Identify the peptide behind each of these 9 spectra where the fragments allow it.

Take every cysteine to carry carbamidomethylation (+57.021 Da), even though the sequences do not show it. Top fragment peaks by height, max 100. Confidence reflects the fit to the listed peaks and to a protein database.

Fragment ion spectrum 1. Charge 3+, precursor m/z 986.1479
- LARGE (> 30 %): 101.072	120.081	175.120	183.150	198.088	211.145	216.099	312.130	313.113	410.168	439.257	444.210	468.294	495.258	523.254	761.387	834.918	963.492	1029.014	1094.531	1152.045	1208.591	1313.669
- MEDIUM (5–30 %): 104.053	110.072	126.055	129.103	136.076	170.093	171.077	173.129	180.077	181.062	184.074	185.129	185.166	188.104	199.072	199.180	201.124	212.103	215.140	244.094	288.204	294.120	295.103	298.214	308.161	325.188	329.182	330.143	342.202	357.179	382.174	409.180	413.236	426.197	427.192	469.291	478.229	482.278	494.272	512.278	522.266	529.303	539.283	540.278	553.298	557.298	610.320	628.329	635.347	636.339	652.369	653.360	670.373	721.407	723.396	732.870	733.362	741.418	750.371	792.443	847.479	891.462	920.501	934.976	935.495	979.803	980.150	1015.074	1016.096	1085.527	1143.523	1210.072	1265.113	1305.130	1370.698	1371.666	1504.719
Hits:
* QSNPLLDMMGSLFGGGGGGGGGAGAAGGRPPVR picked at isotope +1: 90%
Theoretical neutral mass: 2954.4239 Da | Order not fixed by the main ion series: Q1-S2, G15-R29, P30-V32
Assigned peaks:
a1+	101.07
immonium M	104.05
immonium F	120.08
int(SL-CO)	173.13
y1+	175.12
int(PL-CO)	183.15
a2+	188.10
b2-H2O+	198.09
b2-NH3+	199.07
int(SL)	201.12
int(PL)	211.15
int(NP)	212.10
b2+	216.10
b3-H2O+	312.13
b3-NH3+	313.11
int(NPL)	325.19
b3+	330.14
int(LLD)	342.20
b4-H2O+	409.18
b4-NH3+	410.17
b4+	427.19
int(PLLD)	439.26
y4+	468.29
b5-H2O+	522.27
b5-NH3+	523.25
b5+	540.28
y13-NH3++	553.30
y15-NH3++	610.32
b6-H2O+	635.35
b6-NH3+	636.34
b6+	653.36
y7-NH3+	721.41
y19++	732.87
b7-H2O+	750.37
y20++	761.39
y8-NH3+	792.44
y21++	834.92
y22++	891.46
y10-NH3+	920.50
y23++	934.98
y24++	963.49
parent-H2O+++	979.80
parent-NH3+++	980.15
y25++	1029.01
y26-H2O++	1085.53
y26++	1094.53
y27-NH3++	1143.52
y27++	1152.05
y28++	1208.59
y29++	1265.11
y30-NH3++	1305.13
y30++	1313.67
y31++	1370.70
y20-NH3+	1504.72

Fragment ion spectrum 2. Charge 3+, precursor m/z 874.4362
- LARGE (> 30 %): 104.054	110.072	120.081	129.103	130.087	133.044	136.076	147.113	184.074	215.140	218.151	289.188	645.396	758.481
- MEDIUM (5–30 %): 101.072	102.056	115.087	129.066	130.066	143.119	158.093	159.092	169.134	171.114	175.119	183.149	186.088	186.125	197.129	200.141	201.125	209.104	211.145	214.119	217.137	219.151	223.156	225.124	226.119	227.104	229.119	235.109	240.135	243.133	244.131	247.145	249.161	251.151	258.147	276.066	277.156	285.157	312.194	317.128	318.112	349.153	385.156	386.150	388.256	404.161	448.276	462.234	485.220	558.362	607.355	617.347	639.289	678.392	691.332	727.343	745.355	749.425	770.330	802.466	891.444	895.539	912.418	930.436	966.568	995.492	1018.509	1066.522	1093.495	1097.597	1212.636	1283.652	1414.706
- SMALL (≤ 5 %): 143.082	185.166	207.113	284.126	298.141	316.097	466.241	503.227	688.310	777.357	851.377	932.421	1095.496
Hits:
* EICDKVNAYLMADMAHISGLVAAK picked at isotope +1: 99%
Theoretical neutral mass: 2619.2859 Da | Order not fixed by the main ion series: E1-I2, C3-V6, N7-A8, G19-L20
Assigned peaks:
a1+	102.06
immonium M	104.05
immonium H	110.07
int(AA-CO)	115.09
y1-H2O+	129.10
y1-NH3+	130.09
immonium C(cam)	133.04
immonium Y	136.08
int(AA)	143.08
int(GL-CO)	143.12
y1+	147.11
int(NA-CO)	158.09
int(GL)	171.11
int(NA)	186.09
int(VN-CO)	186.13
y2-H2O+	200.14
y2-NH3+	201.13
int(AY-CO)	207.11
int(AH)	209.10
int(VN)	214.12
a2+	215.14
y2+	218.15
int(HI-CO)	223.16
b2-H2O+	225.12
int(AY)	235.11
int(ISG-H2O)	240.14
b2+	243.13
int(DK)	244.13
int(YL-CO)	249.16
int(HI)	251.15
int(ISG)	258.15
int(CD)	276.07
int(YL)	277.16
int(VNA)	285.16
y3+	289.19
int(MAD)	318.11
int(NAY)	349.15
b3-H2O+	385.16
y4+	388.26
int(CDK)	404.16
y9++	448.28
int(NAYL)	462.23
int(CDKV)	503.23
y6+	558.36
y7+	645.40
b6-H2O+	727.34
b6+	745.36
y8+	758.48
y9+	895.54
b8-H2O+	912.42
b8+	930.44
y10+	966.57
b9+	1093.50
y11+	1097.60
y12+	1212.64
y13+	1283.65
y14+	1414.71

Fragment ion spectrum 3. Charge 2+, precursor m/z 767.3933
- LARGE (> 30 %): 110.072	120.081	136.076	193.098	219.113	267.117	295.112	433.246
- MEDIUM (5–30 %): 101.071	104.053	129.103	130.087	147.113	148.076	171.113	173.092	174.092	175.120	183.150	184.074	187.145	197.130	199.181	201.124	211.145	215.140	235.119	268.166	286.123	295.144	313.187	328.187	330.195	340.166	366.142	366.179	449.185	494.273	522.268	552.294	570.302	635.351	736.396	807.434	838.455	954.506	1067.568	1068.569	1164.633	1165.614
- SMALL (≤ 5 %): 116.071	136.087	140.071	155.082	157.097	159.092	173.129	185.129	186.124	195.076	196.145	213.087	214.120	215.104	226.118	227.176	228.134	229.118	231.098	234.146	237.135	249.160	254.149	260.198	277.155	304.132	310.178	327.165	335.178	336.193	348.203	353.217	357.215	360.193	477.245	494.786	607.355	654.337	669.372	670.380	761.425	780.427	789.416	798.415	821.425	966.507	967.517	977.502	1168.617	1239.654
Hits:
* YMATLGVEVHPLGF: 99%
Theoretical neutral mass: 1532.7697 Da | Order not fixed by the main ion series: Y1-M2, G6-V7, L12-F14
Assigned peaks:
immonium M	104.05
immonium H	110.07
immonium F	120.08
immonium Y	136.08
y1-H2O+	148.08
a2+	267.12
int(PLG)	268.17
int(MAT-H2O)	286.12
b2+	295.11
int(MAT)	304.13
int(VEV-H2O)	310.18
int(VEV)	328.19
y3+	336.19
int(HPL)	348.20
b3+	366.14
int(EVH)	366.18
y4+	433.25
b4-H2O+	449.19
y5+	570.30
y6+	669.37
y7+	798.42
y9+	954.51
y10+	1067.57
y10+ isotope	1068.57
y11+	1168.62
y12+	1239.65

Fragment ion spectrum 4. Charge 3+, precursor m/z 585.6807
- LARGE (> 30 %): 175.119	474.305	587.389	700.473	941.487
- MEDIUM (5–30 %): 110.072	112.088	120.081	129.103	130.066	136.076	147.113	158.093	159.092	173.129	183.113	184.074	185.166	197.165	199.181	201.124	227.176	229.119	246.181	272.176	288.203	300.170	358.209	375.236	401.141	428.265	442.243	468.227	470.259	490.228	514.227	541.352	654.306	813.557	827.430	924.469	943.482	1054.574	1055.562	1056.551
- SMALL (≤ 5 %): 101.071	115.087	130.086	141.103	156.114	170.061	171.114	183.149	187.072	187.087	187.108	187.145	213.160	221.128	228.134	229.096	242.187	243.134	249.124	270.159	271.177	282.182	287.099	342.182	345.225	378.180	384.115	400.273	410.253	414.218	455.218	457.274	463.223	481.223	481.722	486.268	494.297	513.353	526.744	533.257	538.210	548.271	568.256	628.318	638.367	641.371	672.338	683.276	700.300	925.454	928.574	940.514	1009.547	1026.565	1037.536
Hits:
* KIWINNGDIILVSLR picked at isotope +1: 85%
* KIWINN(+0.98)GDIILVSLR: 5%
Theoretical neutral mass: 1753.0250 Da | Order not fixed by the main ion series: K1-I2, N5-D8
Assigned peaks for the first candidate:
immonium R-NH3	112.09
y1-NH3+	158.09
immonium W	159.09
int(SL-CO)	173.13
y1+	175.12
int(SL-H2O)	183.11
int(LV-CO)	185.17
int(VS)	187.11
int(II-CO)	199.18
int(SL)	201.12
int(LV)	213.16
int(II)	227.18
int(IN)	228.13
int(NN)	229.10
int(DI)	229.12
b2+	242.19
b4++	271.18
int(IW-CO)	272.18
int(NGD)	287.10
y2+	288.20
int(IW)	300.17
y3-NH3+	358.21
y3+	375.24
a3+	400.27
int(NNGD)	401.14
b3-H2O+	410.25
int(WIN)	414.22
b3+	428.27
y4-NH3+	457.27
y4+	474.31
a4+	513.35
b4+	541.35
y5+	587.39
b5-NH3+	638.37
y6+	700.47
y7+	813.56
b8-NH3+	924.47
b8+	941.49
b9-NH3+	1037.54
b9+	1054.57

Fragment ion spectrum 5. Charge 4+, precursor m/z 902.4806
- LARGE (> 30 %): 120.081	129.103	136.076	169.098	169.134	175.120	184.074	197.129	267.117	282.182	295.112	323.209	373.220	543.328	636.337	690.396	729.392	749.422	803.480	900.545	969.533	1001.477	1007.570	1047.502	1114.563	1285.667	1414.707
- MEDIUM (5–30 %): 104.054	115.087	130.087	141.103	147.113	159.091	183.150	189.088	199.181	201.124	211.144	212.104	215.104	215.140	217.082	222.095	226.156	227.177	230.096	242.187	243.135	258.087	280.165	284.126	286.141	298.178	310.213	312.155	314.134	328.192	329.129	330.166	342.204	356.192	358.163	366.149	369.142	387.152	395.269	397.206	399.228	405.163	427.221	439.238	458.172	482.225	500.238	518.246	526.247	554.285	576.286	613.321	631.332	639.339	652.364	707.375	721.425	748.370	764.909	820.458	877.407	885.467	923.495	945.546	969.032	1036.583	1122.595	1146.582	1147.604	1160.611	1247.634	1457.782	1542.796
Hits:
* MYAPPKPTDIPVIEDPAILKEYDGFLFGIPTR picked at isotope +3: 99%
Theoretical neutral mass: 3602.8735 Da | Order not fixed by the main ion series: M1-Y2, P4-D9, P11-V12, I13-D15, P16-L19, G24-F25, G28-I29, P30-T31
Assigned peaks:
immonium M	104.05
immonium F	120.08
immonium Y	136.08
y1+	175.12
a2+	267.12
int(PAI)	282.18
int(DPA)	284.13
b2+	295.11
int(IPV)	310.21
int(TDI-H2O)	312.16
int(PTD)	314.13
int(PPK)	323.21
int(TDI)	330.17
int(VIE)	342.20
y3-NH3+	356.19
int(IED)	358.16
b3+	366.15
y3+	373.22
int(PAIL)	395.27
int(DPAI)	397.21
int(PTDI)	427.22
y5+	543.33
int(PVIED)	554.29
int(PPKPTD)	636.34
int(PKPTDI)	652.36
y6+	690.40
y7+	803.48
y17++	969.03
y17++ isotope	969.53
b9+	1001.48
y9+	1007.57
b10+	1114.56
y10+	1122.60
y20++	1147.60
y11+	1285.67
y12+	1414.71
y13+	1542.80

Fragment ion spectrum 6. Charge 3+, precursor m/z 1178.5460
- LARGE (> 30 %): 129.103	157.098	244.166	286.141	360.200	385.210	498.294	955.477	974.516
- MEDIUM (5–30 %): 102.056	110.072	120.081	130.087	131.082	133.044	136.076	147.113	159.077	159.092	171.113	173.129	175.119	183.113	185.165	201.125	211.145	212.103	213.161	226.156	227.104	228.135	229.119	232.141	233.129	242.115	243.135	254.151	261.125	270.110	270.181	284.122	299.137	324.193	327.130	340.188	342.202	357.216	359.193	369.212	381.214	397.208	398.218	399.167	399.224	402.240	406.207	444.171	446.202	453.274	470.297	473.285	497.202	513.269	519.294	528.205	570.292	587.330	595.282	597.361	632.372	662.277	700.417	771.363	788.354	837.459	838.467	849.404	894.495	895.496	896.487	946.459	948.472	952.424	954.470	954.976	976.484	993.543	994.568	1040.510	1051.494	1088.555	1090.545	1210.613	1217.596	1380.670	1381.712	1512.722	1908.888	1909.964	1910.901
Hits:
* GVEVLVCPWDYDFSKEEYDGLFISNGPGDPK picked at isotope +1: 90%
Theoretical neutral mass: 3531.6181 Da | Order not fixed by the main ion series: G1-V2, C7-I23, S24-N25, P27-G28
Assigned peaks:
immonium E	102.06
immonium F	120.08
a2+	129.10
y1-NH3+	130.09
immonium C(cam)	133.04
immonium Y	136.08
y1+	147.11
b2+	157.10
immonium W	159.09
int(GPG)	212.10
y2-H2O+	226.16
y2+	244.17
int(PGD)	270.11
b3+	286.14
int(EVL-H2O)	324.19
int(GPGD)	327.13
int(EVL)	342.20
a4+	357.22
y3+	359.19
b4+	385.21
int(PWD)	399.17
int(CPW)	444.17
a5+	470.30
b5+	498.29
y5+	513.27
y6+	570.29
b6+	597.36
y8+	771.36

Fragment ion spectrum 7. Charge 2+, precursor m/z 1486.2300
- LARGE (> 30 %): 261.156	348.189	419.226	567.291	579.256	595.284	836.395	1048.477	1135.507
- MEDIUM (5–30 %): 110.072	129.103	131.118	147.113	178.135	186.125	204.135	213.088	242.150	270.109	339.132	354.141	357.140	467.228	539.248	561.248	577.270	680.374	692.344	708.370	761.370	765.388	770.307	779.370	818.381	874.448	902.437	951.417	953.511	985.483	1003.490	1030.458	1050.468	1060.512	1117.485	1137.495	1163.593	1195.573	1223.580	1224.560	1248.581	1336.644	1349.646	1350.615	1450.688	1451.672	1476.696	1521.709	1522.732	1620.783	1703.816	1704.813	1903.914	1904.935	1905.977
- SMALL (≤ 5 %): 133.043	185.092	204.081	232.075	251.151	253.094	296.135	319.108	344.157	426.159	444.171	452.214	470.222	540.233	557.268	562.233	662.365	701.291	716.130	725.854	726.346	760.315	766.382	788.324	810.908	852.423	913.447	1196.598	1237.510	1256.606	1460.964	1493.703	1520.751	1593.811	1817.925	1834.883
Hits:
* LQTDHIGHTGYIN(+0.98)AVTISPDGSLCASGGK picked at isotope +1: 80%
* LQTDHIGHTGYINAVTISPDGSLCASGGK picked at isotope +2: 10%
A deamidated peptide is hard to tell from a heavier isotope of the unmodified one.
Assigned peaks for the first candidate:
immonium H	110.07
y1-H2O+	129.10
immonium C(cam)	133.04
y1+	147.11
int(SP)	185.09
y2-H2O+	186.13
int(CA-CO)	204.08
y2+	204.14
int(PD)	213.09
int(CA)	232.08
b2+	242.15
int(HI)	251.15
int(DH)	253.09
y3+	261.16
int(PDG)	270.11
int(GHT)	296.14
int(CAS)	319.11
y4+	348.19
int(TDH)	354.14
int(SPDG)	357.14
y5+	419.23
int(TDHI)	467.23
int(PDGSL)	470.22
y6-H2O+	561.25
y6-NH3+	562.23
a5+	567.29
b5-H2O+	577.27
y6+	579.26
b5+	595.28
a6+	680.37
y7+	692.34
b6+	708.37
y8-H2O+	761.37
b7+	765.39
y8+	779.37
y9-H2O+	818.38
y9+	836.40
a8+	874.45
b8+	902.44
y10+	951.42
b9-H2O+	985.48
b9+	1003.49
y11-H2O+	1030.46
y11+	1048.48
b10+	1060.51
y12-H2O+	1117.49
y12+	1135.51
b23++	1196.60
b11+	1223.58
y13+	1248.58
b12+	1336.64
y14+	1349.65
b13+	1451.67
parent-H2O++	1476.70
b14+	1522.73
b16-H2O+	1704.81
b17-H2O+	1817.93
b18-H2O+	1904.94

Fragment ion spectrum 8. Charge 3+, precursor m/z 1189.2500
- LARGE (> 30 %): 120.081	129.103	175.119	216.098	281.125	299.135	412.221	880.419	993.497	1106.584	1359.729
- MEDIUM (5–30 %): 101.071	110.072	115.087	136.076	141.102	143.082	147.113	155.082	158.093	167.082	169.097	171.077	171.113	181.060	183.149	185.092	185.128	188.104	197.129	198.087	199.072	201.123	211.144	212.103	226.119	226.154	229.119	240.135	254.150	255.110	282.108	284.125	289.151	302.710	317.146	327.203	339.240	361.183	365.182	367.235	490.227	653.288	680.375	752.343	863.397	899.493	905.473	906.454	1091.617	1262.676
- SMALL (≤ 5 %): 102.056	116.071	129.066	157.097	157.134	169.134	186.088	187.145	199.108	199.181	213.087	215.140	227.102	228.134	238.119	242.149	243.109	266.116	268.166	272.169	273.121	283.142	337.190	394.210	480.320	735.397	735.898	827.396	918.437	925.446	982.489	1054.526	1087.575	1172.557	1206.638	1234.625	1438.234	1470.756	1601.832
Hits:
* NTTIPT(+79.97)KKSEVFSTFSDNQPGVLIQVYEGER picked at isotope +1: 20%
* NTTIPTKKS(+79.97)EVFSTFSDNQPGVLIQVYEGER picked at isotope +1: 20%
* NTTIPTKKSEVFS(+79.97)TFSDNQPGVLIQVYEGER picked at isotope +1: 20%
* NTTIPTKKSEVFSTFS(+79.97)DNQPGVLIQVYEGER picked at isotope +1: 15%
The site of the modification is ambiguous.
Assigned peaks for the first candidate:
immonium Q	101.07
immonium E	102.06
immonium F	120.08
int(GV-CO)	129.10
immonium Y	136.08
int(PG)	155.08
int(GV)	157.10
y1-NH3+	158.09
y1+	175.12
int(IP-CO)	183.15
int(TI-CO)	187.15
a2+	188.10
int(TI-H2O)	197.13
b2-H2O+	198.09
b2-NH3+	199.07
int(EV-CO)	201.12
int(IP)	211.14
int(TI)	215.14
b2+	216.10
int(QP)	226.12
int(QV)	228.13
int(EV)	229.12
int(IQ)	242.15
int(NQ)	243.11
int(PGV)	254.15
int(QPG)	283.14
a3+	289.15
b3-H2O+	299.14
b3+	317.15
y3+	361.18
int(PGVL)	367.24
b4-H2O+	412.22
int(PGVLI)	480.32
y4+	490.23
y5+	653.29
y13-H2O++	735.40
y13-H2O++ isotope	735.90
y7-NH3+	863.40
y7+	880.42
y8+	993.50
b19-H3PO4++	1054.53
y9+	1106.58
y11+	1262.68
y12+	1359.73
y13-NH3+	1470.76
y14+	1601.83

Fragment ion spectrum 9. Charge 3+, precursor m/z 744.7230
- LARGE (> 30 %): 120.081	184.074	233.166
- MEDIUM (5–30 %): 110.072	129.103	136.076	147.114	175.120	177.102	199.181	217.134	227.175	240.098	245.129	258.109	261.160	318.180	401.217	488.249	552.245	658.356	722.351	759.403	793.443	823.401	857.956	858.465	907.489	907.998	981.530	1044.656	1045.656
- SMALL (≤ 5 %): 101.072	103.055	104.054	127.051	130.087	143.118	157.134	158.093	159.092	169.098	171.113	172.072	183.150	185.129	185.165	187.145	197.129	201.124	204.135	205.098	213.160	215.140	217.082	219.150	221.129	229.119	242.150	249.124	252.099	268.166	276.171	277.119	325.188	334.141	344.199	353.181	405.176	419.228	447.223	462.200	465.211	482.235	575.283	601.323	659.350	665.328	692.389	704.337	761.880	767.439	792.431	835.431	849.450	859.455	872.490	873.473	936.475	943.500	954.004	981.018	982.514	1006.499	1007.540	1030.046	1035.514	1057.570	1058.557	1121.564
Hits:
* FLGFEQIFKNALTGLSM(+15.99)GGGK picked at isotope +1: 98%
Theoretical neutral mass: 2230.1456 Da | Order not fixed by the main ion series: F1-L2, F4-Q6, N10-A11, T13-G14, M17-G19
Assigned peaks:
immonium Q	101.07
immonium M	104.05
immonium F	120.08
y1-H2O+	129.10
y1-NH3+	130.09
y1+	147.11
int(GGG)	172.07
y2+	204.14
a2+	233.17
b2+	261.16
b3+	318.18
int(GFE)	334.14
y5-CH4SO+	401.22
int(FEQ)	405.18
int(LGFE)	447.22
int(GFEQ)	462.20
y5+	465.21
y6-CH4SO+	488.25
y6+	552.25
y8-CH4SO+	658.36
y7+	665.33
b6-H2O+	704.34
b6+	722.35
y9-CH4SO+	759.40
y9+	823.40
b7+	835.43
y10-CH4SO+	872.49
y10+	936.48
b8+	982.51
y12-CH4SO+	1057.57
y12+	1121.56

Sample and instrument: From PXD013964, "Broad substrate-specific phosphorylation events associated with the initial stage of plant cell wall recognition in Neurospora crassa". The sample analysed here came from Neurospora crassa. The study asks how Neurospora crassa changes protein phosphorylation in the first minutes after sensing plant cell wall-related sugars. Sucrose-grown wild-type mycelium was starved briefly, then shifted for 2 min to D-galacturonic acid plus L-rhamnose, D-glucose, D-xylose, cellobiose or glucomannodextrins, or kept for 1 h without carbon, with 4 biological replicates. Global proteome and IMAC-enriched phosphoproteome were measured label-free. The peptides result from digestion with trypsin. Measured on Q Exactive.